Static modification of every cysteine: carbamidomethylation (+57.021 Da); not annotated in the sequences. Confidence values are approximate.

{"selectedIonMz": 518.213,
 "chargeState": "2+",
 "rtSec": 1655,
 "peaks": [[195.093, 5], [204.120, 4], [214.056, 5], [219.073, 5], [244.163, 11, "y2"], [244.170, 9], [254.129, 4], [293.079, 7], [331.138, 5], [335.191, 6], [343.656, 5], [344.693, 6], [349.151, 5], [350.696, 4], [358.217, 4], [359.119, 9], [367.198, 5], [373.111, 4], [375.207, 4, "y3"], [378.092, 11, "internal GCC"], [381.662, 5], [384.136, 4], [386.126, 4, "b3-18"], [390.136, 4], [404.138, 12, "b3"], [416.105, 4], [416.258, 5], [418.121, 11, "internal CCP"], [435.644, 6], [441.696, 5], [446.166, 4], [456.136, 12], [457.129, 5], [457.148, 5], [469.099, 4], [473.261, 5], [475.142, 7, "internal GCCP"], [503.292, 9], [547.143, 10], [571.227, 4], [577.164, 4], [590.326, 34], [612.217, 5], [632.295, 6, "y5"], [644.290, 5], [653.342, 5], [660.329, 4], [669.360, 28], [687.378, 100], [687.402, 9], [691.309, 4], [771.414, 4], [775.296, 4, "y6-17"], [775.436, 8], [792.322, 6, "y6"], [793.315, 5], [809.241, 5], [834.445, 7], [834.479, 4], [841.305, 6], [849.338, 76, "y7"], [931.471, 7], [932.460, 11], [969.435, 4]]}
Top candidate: WGCCPMPK - 0.99
Formula: C44H66N12O11S3
Calculated monoisotopic mass: 1034.4136 Da
Cleavages seen: 5 of 7
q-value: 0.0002
Stretches of unproven order: C4-P5, P7-K8

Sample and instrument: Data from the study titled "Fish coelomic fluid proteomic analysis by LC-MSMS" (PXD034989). The study characterises the proteome of rainbow trout coelomic fluid and looks for proteins that explain why salmonid eggs stay viable after ovulation. Coelomic fluid from three salmonid species was compared with ovarian fluid from non-salmonid fishes. Rainbow trout coelomic fluid was also fractionated by gel filtration and anion exchange, and the fractions that preserved egg viability were analysed. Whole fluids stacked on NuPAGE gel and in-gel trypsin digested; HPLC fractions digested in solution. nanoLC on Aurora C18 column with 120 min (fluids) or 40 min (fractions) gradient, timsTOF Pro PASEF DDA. The sample was digested using trypsin. MS/MS acquired on timsTOF Pro.